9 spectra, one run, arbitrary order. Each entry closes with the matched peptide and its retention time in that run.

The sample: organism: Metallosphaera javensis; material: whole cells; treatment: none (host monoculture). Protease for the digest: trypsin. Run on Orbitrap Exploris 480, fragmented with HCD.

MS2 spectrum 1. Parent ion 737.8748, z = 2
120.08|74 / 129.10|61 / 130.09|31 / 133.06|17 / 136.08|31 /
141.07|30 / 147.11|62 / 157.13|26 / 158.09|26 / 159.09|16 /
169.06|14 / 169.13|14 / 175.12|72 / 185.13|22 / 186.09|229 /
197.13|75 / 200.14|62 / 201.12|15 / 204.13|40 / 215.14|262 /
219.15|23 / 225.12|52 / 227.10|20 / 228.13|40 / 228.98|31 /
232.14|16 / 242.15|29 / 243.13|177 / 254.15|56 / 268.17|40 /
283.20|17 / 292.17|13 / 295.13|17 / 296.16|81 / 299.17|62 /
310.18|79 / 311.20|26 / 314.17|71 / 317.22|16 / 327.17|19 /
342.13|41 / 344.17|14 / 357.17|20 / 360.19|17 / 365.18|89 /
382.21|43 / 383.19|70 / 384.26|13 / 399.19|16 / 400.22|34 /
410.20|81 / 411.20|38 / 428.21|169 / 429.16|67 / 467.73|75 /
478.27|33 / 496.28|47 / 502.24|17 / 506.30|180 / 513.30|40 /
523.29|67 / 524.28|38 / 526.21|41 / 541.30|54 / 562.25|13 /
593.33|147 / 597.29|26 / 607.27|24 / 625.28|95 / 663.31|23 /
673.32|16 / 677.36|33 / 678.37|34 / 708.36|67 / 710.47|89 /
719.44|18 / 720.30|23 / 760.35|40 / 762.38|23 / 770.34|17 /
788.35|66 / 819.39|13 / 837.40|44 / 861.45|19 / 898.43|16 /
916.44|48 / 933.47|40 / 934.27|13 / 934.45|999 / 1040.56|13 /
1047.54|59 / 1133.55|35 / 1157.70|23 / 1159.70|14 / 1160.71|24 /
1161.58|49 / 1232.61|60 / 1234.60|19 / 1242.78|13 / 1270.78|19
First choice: ELANIPQ[Deamidated]DSPVYK
Probability correct: 0.99
Competing matches: nothing close
Peak identities:
- y1-H2O, 129.10
- y1-NH3, 130.09
- immonium Y, 136.08
- y1, 147.11
- LA-CO internal, 157.13
- AN-CO internal, 158.09
- PV-CO internal, 169.13
- LA internal, 185.13
- AN internal, 186.09
- PV internal, 197.13
- NI-CO internal, 200.14
- a2, 215.14
- b2-H2O, 225.12
- PQ[Deamidated] internal, 227.10
- NI internal, 228.13
- b2, 243.13
- y2-H2O, 292.17
- b3-H2O, 296.16
- LAN internal, 299.17
- y2, 310.18
- b3, 314.17
- PQ[Deamidated]D internal, 342.13
- PVY internal, 360.19
- DSPV internal, 399.19
- a4, 400.22
- b4-H2O, 410.20
- b4, 428.21
- PQ[Deamidated]DS internal, 429.16
- y8 2+, 467.73
- y4, 506.30
- a5, 513.30
- b5-H2O, 523.29
- b5, 541.30
- y5, 593.33
- PQ[Deamidated]DSPV internal, 625.28
- y6, 708.36
- y7-H2O, 819.39
- y7, 837.40
- y8-H2O, 916.44
- y8, 934.45
- y9, 1047.54
- y10, 1161.58
- y11, 1232.61
tR = 43.8 min

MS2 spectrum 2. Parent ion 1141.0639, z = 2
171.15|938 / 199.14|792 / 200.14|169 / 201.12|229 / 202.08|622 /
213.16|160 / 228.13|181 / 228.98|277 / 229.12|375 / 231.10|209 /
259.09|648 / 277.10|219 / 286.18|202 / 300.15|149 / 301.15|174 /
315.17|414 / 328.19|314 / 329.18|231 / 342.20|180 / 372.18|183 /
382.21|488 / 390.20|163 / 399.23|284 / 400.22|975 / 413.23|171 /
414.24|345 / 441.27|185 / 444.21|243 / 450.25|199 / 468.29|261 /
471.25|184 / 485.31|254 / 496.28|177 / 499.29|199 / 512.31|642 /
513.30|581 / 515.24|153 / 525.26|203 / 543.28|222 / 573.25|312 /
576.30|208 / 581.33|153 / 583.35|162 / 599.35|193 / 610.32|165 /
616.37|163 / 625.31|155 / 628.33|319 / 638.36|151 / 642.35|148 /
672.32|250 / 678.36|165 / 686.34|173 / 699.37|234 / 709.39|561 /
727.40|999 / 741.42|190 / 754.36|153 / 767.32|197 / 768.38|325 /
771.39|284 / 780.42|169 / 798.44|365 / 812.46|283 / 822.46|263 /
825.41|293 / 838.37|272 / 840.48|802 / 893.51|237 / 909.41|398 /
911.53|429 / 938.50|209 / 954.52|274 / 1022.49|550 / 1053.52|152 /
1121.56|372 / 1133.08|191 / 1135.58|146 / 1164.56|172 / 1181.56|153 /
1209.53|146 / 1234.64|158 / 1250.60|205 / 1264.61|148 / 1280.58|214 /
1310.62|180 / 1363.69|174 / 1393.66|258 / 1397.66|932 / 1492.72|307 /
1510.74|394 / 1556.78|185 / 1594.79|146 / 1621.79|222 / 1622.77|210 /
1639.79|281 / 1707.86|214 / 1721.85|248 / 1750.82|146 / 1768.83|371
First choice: VVSNIEEISEQDLGHAALVEE
Probability correct: 0.99
Competing matches: nothing close
Peak identities:
- a2, 171.15
- b2, 199.14
- y2-H2O, 259.09
- y2, 277.10
- b3, 286.18
- VSN internal, 301.15
- SNI internal, 315.17
- LVE internal, 342.20
- IEE internal, 372.18
- b4-H2O, 382.21
- b4, 400.22
- VSNI internal, 414.24
- SNIE internal, 444.21
- y4-H2O, 471.25
- a5, 485.31
- b5-NH3, 496.28
- b5, 513.30
- b6, 642.35
- b7-NH3, 754.36
- y7, 768.38
- b7, 771.39
- y8, 825.41
- y9, 938.50
- y10, 1053.52
- y11-NH3, 1164.56
- y12, 1310.62
- y13, 1397.66
- y14-H2O, 1492.72
- y14, 1510.74
- y15-NH3, 1622.77
- y15, 1639.79
- b16, 1721.85
- y16-H2O, 1750.82
- y16, 1768.83
tR = 65.1 min

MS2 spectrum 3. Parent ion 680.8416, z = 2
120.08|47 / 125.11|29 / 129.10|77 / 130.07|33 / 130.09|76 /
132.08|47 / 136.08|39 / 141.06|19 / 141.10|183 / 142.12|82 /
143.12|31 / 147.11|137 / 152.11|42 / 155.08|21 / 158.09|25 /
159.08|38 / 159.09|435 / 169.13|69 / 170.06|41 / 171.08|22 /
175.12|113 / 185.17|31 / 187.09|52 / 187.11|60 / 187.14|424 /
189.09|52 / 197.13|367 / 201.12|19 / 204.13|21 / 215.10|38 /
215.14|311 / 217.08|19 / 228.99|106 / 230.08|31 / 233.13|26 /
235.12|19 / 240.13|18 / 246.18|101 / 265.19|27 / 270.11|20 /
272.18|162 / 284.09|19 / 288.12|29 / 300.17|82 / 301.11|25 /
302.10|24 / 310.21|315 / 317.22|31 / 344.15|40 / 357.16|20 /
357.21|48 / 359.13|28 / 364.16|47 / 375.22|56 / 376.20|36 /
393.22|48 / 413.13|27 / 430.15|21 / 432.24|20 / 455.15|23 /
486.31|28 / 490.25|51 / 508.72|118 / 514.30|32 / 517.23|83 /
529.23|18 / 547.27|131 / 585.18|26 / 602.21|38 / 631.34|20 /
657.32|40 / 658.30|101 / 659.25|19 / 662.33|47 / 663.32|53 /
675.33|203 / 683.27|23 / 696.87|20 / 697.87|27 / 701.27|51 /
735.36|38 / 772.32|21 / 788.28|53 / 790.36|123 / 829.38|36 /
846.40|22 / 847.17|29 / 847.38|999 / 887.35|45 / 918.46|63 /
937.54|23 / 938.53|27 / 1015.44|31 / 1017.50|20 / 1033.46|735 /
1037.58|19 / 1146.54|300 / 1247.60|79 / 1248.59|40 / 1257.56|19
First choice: LTLWGN[Deamidated]QGDEVK
Probability correct: 0.99
Competing matches: nothing close
Peak identities:
- y1-H2O, 129.10
- y1-NH3, 130.09
- y1, 147.11
- immonium W, 159.09
- a2, 187.14
- b2-H2O, 197.13
- b2, 215.14
- y2, 246.18
- LW-CO internal, 272.18
- GDE-H2O internal, 284.09
- LW internal, 300.17
- GN[Deamidated]Q internal, 301.11
- GDE internal, 302.10
- b3-H2O, 310.21
- DEV internal, 344.15
- y3-H2O, 357.21
- WGN[Deamidated] internal, 359.13
- y3, 375.22
- a4, 486.31
- y4, 490.25
- y9-NH3 2+, 508.72
- b4, 514.30
- y9 2+, 517.23
- y5, 547.27
- y6-H2O, 657.32
- y6-NH3, 658.30
- y6, 675.33
- y7, 790.36
- y8-H2O, 829.38
- y8, 847.38
- y9-H2O, 1015.44
- y9, 1033.46
- y10, 1146.54
tR = 49.0 min

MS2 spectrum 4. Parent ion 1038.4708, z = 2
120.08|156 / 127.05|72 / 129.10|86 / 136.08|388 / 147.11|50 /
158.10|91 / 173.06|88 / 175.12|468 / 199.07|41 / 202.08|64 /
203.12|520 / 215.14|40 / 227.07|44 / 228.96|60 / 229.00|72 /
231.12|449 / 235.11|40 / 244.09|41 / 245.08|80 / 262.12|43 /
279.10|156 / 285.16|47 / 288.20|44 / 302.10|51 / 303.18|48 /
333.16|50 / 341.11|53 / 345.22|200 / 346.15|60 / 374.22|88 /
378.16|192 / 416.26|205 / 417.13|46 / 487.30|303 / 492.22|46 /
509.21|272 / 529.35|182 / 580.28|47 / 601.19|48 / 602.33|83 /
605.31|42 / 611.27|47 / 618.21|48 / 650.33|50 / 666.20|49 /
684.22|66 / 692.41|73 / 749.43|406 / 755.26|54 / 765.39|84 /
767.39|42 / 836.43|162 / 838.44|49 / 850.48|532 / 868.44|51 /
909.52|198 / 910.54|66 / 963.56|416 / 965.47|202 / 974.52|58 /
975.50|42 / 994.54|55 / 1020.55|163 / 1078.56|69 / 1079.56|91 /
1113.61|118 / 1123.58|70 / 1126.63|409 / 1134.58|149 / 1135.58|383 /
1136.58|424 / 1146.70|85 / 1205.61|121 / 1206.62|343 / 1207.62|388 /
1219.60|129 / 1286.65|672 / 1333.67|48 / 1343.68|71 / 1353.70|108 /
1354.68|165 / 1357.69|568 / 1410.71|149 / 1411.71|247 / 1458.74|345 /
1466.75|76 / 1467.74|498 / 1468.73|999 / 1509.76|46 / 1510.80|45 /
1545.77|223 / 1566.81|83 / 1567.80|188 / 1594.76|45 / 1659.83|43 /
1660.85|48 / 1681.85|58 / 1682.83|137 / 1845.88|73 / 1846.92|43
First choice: GDEN[Deamidated]NSTAC[Carbamidomethyl]YLTGYLAGLR
Probability correct: 0.95
Competing matches: nothing close
Peak identities:
- immonium Y, 136.08
- b2, 173.06
- y1, 175.12
- y2, 288.20
- b3, 302.10
- y3, 345.22
- y4, 416.26
- b4, 417.13
- y5, 529.35
- b6, 618.21
- y6, 692.41
- y7, 749.43
- y8, 850.48
- y9, 963.56
- y10, 1126.63
- y11, 1286.65
- y12, 1357.69
- y13, 1458.74
- y14, 1545.77
- y15, 1659.83
tR = 72.2 min

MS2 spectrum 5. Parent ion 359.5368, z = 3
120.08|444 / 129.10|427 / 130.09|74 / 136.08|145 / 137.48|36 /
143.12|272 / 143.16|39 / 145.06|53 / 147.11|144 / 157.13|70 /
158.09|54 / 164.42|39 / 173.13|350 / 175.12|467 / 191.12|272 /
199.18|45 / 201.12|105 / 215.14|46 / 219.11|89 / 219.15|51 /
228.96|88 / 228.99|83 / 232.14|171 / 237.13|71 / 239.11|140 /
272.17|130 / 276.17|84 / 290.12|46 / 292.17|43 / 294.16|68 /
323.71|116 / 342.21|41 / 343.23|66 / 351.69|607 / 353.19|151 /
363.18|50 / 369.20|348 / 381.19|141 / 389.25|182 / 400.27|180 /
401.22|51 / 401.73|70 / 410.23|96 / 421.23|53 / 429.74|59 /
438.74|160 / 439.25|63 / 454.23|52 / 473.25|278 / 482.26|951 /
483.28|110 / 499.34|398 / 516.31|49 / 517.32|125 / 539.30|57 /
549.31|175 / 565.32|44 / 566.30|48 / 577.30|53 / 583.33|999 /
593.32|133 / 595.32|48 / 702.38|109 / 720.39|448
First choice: ISGVHTLHGR
Probability correct: 0.99
Competing matches: nothing close
Peak identities:
- SG internal, 145.06
- y1-NH3, 158.09
- a2, 173.13
- y1, 175.12
- b2, 201.12
- TL internal, 215.14
- y2, 232.14
- VH internal, 237.13
- HT internal, 239.11
- y5 2+, 292.17
- GVH internal, 294.16
- y6-H2O 2+, 351.69
- y3, 369.20
- SGVH internal, 381.19
- y7-H2O 2+, 401.22
- y7 2+, 410.23
- y8-H2O 2+, 429.74
- y8 2+, 438.74
- y9-H2O 2+, 473.25
- y9 2+, 482.26
- y5-H2O, 565.32
- y5-NH3, 566.30
- b6-H2O, 577.30
- y5, 583.33
- b6, 595.32
- y6-H2O, 702.38
- y6, 720.39
tR = 24.2 min

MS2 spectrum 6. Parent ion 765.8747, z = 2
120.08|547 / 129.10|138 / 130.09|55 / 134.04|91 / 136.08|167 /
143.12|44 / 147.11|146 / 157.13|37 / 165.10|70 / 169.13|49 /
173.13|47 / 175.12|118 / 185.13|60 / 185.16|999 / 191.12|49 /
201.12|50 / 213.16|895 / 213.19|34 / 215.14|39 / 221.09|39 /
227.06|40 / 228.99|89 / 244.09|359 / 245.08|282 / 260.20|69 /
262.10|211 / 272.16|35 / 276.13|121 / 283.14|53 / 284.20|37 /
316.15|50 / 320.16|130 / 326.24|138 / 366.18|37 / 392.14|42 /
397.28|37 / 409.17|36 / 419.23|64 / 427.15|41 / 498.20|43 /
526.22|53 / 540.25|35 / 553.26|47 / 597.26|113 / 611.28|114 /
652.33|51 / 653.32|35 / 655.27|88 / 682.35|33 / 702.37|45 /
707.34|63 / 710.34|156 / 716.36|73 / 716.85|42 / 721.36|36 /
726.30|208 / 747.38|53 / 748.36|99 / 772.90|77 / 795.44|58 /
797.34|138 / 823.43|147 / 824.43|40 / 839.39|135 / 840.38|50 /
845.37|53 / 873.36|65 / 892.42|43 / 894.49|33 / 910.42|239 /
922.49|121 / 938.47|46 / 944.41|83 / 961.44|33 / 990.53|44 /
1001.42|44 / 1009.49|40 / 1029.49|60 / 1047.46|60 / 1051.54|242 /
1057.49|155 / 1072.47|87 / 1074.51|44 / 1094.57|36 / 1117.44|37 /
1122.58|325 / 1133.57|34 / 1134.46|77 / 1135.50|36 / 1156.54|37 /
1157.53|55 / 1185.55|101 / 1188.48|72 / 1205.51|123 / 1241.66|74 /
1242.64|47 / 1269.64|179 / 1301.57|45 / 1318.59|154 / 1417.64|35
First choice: IVIASSDHVEAFQD
Probability correct: 0.99
Competing matches: nothing close
Peak identities:
- immonium F, 120.08
- y1, 134.04
- IA-CO internal, 157.13
- IA internal, 185.13
- a2, 185.16
- b2, 213.16
- y2-H2O, 244.09
- y2-NH3, 245.08
- y2, 262.10
- FQ internal, 276.13
- VIA internal, 284.20
- b3, 326.24
- HVE internal, 366.18
- y3-NH3, 392.14
- b4, 397.28
- y3, 409.17
- SSDH internal, 427.15
- b8, 823.43
- y7, 845.37
- b9, 922.49
- b10, 1051.54
- y10-NH3, 1117.44
- b11, 1122.58
- y10, 1134.46
- y11-NH3, 1188.48
- y11, 1205.51
- a12, 1241.66
- b12, 1269.64
- y12-NH3, 1301.57
- y12, 1318.59
- y13, 1417.64
tR = 46.4 min

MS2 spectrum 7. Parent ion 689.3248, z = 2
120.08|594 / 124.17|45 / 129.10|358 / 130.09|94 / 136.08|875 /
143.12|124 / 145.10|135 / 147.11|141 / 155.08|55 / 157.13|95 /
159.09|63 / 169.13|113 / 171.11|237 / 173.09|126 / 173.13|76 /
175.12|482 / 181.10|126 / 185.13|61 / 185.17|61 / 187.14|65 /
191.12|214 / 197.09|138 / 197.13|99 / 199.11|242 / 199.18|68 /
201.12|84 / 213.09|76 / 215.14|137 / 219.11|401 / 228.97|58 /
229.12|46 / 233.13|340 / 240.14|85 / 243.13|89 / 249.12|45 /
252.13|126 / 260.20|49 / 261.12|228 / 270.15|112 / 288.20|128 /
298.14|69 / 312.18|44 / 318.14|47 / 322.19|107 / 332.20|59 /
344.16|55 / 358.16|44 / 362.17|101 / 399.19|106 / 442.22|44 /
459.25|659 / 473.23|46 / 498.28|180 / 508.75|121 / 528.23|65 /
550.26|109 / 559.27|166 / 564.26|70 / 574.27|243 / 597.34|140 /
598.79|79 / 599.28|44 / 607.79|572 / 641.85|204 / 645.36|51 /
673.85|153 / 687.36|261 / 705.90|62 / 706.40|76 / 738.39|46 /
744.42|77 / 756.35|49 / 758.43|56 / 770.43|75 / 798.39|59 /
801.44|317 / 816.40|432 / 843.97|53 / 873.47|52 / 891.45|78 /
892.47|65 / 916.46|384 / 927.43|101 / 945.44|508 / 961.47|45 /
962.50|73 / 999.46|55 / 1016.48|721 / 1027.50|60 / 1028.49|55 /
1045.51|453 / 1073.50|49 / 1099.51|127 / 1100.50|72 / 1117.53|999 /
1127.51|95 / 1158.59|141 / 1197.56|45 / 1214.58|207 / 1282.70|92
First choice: YPTAEEIDHFR
Probability correct: 0.99
Competing matches: nothing close
Peak identities:
- immonium F, 120.08
- immonium Y, 136.08
- TA-CO internal, 145.10
- TA-H2O internal, 155.08
- PT-CO internal, 171.11
- TA internal, 173.09
- y1, 175.12
- PT-H2O internal, 181.10
- PT internal, 199.11
- ID-CO internal, 201.12
- EI-CO internal, 215.14
- ID internal, 229.12
- a2, 233.13
- EI internal, 243.13
- PTA-H2O internal, 252.13
- b2, 261.12
- PTA internal, 270.15
- y2, 322.19
- b3-H2O, 344.16
- EID internal, 358.16
- b3, 362.17
- PTAE internal, 399.19
- y3-NH3, 442.22
- y3, 459.25
- y7 2+, 473.23
- y8 2+, 508.75
- y9-H2O 2+, 550.26
- y9 2+, 559.27
- y4, 574.27
- y10-H2O 2+, 598.79
- y10-NH3 2+, 599.28
- y10 2+, 607.79
- y5, 687.36
- y6-H2O, 798.39
- y6, 816.40
- y7-H2O, 927.43
- y7, 945.44
- y8-NH3, 999.46
- y8, 1016.48
- y9-H2O, 1099.51
- y9-NH3, 1100.50
- y9, 1117.53
- y10-NH3, 1197.56
- y10, 1214.58
tR = 51.0 min

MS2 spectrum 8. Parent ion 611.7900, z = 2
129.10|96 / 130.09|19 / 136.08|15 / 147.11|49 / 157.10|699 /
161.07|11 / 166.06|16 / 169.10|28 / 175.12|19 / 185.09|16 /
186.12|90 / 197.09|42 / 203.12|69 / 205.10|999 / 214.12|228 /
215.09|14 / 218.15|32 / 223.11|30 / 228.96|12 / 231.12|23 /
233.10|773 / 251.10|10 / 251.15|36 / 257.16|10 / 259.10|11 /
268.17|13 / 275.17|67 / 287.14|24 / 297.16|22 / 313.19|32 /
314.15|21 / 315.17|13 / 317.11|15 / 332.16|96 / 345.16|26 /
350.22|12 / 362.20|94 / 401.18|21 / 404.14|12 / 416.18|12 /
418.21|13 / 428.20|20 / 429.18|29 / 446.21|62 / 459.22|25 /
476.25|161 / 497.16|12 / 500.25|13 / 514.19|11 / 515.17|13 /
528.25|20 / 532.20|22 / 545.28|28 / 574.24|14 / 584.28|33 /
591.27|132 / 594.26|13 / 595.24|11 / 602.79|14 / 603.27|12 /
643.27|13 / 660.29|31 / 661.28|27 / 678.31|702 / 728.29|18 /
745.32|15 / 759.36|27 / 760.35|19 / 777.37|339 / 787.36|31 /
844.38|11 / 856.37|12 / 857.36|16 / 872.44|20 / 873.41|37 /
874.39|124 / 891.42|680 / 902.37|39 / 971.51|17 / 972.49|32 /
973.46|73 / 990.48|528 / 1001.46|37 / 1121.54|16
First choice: TMVNVSDNSGAK
Probability correct: 0.99
Competing matches: nothing close
Peak identities:
- y1-H2O, 129.10
- y1-NH3, 130.09
- y1, 147.11
- VN-CO internal, 186.12
- MV-CO internal, 203.12
- a2, 205.10
- VN internal, 214.12
- b2-H2O, 215.09
- y2, 218.15
- MV internal, 231.12
- b2, 233.10
- y3-H2O, 257.16
- NSG internal, 259.10
- y3, 275.17
- VNV internal, 313.19
- b3-H2O, 314.15
- SDN internal, 317.11
- b3, 332.16
- MVN internal, 345.16
- y4, 362.20
- SDNS internal, 404.14
- NVSD internal, 416.18
- a4, 418.21
- b4-H2O, 428.20
- b4-NH3, 429.18
- b4, 446.21
- y5-NH3, 459.22
- y5, 476.25
- b5-NH3, 528.25
- b5, 545.28
- y6-NH3, 574.24
- y6, 591.27
- precursor-H2O 2+, 602.79
- precursor-NH3 2+, 603.27
- y7-H2O, 660.29
- y7-NH3, 661.28
- y7, 678.31
- y8-H2O, 759.36
- y8-NH3, 760.35
- y8, 777.37
- y9-H2O, 873.41
- y9-NH3, 874.39
- y9, 891.42
- y10-NH3, 973.46
- y10, 990.48
tR = 22.7 min

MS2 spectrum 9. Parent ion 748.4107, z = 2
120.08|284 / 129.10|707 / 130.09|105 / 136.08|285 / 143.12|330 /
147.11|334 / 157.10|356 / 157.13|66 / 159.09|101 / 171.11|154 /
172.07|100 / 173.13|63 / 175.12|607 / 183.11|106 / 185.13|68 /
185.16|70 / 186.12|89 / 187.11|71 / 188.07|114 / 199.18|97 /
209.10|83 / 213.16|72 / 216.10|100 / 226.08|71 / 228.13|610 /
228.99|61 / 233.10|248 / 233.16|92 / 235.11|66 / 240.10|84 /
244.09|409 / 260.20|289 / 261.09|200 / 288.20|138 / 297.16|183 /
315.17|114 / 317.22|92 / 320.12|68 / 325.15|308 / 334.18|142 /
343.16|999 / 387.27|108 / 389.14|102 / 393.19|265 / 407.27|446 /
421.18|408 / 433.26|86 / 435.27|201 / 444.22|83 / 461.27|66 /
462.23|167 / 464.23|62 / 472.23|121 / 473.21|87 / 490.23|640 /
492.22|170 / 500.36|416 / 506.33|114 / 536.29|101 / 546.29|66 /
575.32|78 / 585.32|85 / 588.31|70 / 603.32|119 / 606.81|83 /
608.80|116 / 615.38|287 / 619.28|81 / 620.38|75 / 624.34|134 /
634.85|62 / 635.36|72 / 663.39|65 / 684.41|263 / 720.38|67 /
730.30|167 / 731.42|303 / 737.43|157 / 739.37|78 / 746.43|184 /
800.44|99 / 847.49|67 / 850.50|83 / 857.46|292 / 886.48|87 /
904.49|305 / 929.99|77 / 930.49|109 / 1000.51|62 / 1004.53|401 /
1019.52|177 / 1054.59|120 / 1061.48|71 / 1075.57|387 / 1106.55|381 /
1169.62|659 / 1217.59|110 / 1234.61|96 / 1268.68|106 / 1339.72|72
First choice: GVAVN[Deamidated]GFILYEGKK
Probability correct: 0.99
Competing matches: nothing close
Peak identities:
- immonium F, 120.08
- a2, 129.10
- y1-NH3, 130.09
- immonium Y, 136.08
- y1, 147.11
- b2, 157.10
- b3, 228.13
- EGK-H2O internal, 297.16
- EGK internal, 315.17
- N[Deamidated]GF internal, 320.12
- AVN[Deamidated]G internal, 343.16
- y4, 461.27
- y10 2+, 585.32
- y5, 624.34
- y11 2+, 634.85
- y11 2+ M+1, 635.36
- y6-NH3, 720.38
- y6, 737.43
- y7, 850.50
- y9, 1054.59
- y10, 1169.62
- y11, 1268.68
- y12, 1339.72
tR = 46.9 min